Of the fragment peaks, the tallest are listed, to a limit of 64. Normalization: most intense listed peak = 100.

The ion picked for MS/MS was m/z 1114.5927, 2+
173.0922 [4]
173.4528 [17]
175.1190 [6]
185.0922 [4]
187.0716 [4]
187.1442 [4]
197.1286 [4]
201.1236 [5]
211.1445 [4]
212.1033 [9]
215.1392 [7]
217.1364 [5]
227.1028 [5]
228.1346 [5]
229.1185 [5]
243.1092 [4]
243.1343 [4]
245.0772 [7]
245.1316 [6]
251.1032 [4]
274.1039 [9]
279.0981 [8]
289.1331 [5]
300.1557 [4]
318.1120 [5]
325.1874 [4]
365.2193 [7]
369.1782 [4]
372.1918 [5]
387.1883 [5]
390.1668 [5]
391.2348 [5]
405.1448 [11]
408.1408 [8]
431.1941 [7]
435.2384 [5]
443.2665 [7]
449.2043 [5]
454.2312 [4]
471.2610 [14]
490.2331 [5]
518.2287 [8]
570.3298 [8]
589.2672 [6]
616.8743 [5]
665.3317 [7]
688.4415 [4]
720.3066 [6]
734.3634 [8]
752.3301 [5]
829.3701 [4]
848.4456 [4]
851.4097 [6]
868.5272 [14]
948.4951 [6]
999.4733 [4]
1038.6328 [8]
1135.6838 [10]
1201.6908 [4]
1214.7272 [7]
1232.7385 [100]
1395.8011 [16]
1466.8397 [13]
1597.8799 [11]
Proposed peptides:
- ISGEMIMAYPPGIPIIIAGER 99%
Mass error: -1.6 ppm
Intensity explained: 54%
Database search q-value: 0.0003
Species: Fusobacterium nucleatum
Neutral mass: 2227.171 Da
Stretches of unproven order: I1-S2, G3-E4, G12-I13, P14-E20
Fragment assignments:
175.12	y1
868.53	y8
1038.63	y10
1135.68	y11
1232.74	y12
616.87	y12++
1395.80	y13
1466.84	y14
1597.88	y15
201.12	b2
387.19	b4
518.23	b5
1214.73	y12-H2O
369.18	b4-H2O
490.23	a5
187.07	internal-GE
211.14	internal-IP
217.14	internal-MI-CO
245.13	internal-MI
274.10	internal-SGE
318.11	internal-GEM
365.22	internal-PPGI
405.14	internal-SGEM
431.19	internal-GEMI

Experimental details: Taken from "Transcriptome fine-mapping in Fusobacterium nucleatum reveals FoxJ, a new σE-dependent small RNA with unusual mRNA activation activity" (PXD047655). Derived from Fusobacterium nucleatum subsp. nucleatum ATCC 23726. Conditions of this sample: strain: ATCC 23726; material: cells; genome: NZ_CP028109.1. Enzyme used for proteolysis: trypsin. Mass spectrometer: Orbitrap Fusion. Fragmentation method: HCD.